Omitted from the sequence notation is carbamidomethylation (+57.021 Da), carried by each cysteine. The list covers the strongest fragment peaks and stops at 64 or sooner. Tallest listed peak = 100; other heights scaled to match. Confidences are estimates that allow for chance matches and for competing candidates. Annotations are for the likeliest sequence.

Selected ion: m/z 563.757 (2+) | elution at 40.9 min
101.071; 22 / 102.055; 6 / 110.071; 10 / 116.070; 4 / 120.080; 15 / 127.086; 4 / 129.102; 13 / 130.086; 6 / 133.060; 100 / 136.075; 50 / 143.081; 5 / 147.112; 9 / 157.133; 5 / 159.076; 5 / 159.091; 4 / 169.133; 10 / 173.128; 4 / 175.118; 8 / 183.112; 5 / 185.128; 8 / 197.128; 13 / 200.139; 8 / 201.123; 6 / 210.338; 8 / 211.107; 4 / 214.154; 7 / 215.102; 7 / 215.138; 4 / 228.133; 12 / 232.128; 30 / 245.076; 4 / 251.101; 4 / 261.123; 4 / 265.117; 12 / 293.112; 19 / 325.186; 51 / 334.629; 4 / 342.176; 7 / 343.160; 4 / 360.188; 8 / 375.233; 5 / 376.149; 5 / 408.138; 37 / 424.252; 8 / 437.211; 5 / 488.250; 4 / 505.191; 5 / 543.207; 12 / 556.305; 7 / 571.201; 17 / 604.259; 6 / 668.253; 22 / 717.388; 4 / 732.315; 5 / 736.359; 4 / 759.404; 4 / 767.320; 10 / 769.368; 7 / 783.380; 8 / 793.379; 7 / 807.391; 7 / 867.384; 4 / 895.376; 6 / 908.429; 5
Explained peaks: 101.071 -> Q immonium, 102.055 -> E immonium, 133.060 -> y1+, 136.075 -> Y immonium, 169.133 -> internal PV-CO, 197.128 -> internal PV, 200.139 -> internal VQ-CO, 215.102 -> y2-NH3+, 228.133 -> internal VQ, 232.128 -> y2+, 245.076 -> internal ED, 261.123 -> internal YP, 265.117 -> a2+, 293.112 -> b2+, 325.186 -> internal PVQ, 342.176 -> y3-H2O+, 343.160 -> y3-NH3+, 360.188 -> y3+, 376.149 -> internal DYP, 408.138 -> b3+, 424.252 -> internal PVQV, 488.250 -> internal YPVQ, 505.191 -> internal EDYP, 543.207 -> a4+, 556.305 -> y5+, 571.201 -> b4+, 668.253 -> b5+, 767.320 -> b6+, 867.384 -> a7+, 895.376 -> b7+
Best match: YEDYPVQVN (0.99)
PTMs: none
Chemical formula: C51H71N11O18
Backbone bonds with an ion: 7 of 8
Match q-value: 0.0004
Protein: ZP domain-containing protein-like (LOC116286477, A0A6P8H8V9)
Residues: 189-197
Order taken from the database: Y1-E2

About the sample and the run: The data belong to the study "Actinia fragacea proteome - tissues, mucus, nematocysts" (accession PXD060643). Sample source (organism): Actinia fragacea. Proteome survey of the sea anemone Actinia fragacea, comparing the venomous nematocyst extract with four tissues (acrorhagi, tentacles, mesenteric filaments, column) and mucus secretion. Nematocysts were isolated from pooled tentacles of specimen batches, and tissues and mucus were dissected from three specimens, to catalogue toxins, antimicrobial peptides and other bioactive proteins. Recorded for this sample: extract: SDT buffer protein extract, trypsin digest. Digestion: trypsin. Acquisition was done on Q Exactive HF.